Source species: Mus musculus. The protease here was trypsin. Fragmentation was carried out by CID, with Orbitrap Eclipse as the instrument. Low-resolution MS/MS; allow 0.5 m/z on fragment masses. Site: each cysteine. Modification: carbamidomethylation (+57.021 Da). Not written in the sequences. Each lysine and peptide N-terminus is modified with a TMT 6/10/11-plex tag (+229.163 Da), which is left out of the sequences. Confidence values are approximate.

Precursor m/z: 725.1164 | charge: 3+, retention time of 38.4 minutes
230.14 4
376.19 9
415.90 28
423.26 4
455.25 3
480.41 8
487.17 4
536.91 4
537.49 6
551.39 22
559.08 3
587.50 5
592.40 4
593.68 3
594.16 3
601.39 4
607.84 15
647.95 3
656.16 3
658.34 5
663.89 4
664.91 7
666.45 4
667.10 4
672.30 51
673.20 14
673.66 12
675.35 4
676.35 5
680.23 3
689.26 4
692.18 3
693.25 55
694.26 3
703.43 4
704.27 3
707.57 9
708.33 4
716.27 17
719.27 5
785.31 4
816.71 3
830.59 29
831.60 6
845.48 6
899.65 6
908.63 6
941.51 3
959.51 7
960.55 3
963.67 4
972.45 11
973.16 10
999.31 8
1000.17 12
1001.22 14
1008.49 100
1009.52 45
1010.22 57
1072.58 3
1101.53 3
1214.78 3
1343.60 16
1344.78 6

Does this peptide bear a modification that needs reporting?
No, nothing to report.

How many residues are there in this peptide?
The peptide has 10 residues.

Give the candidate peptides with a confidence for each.
KEEQQLEPKK
Match probability: 99%

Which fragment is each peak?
{"672.30": "b7(2+)", "830.59": "y3", "415.90": "y3(2+)", "551.39": "b5(2+)", "716.27": "b2", "1343.60": "b7", "607.84": "b6(2+)", "973.16": "b4", "376.19": "y1", "480.41": "y4(2+)", "959.51": "y4", "664.91": "y7(2+)", "831.60": "y3 isotope", "1344.78": "b7 isotope", "845.48": "b3", "899.65": "b9(2+)", "587.50": "b1", "536.91": "y5(2+)", "423.26": "b3(2+)", "1072.58": "y5", "1101.53": "b5", "1214.78": "b6", "941.51": "y4-H2O", "960.55": "y4 isotope"}

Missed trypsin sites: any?
The number of missed sites is 2: after K1 and K9.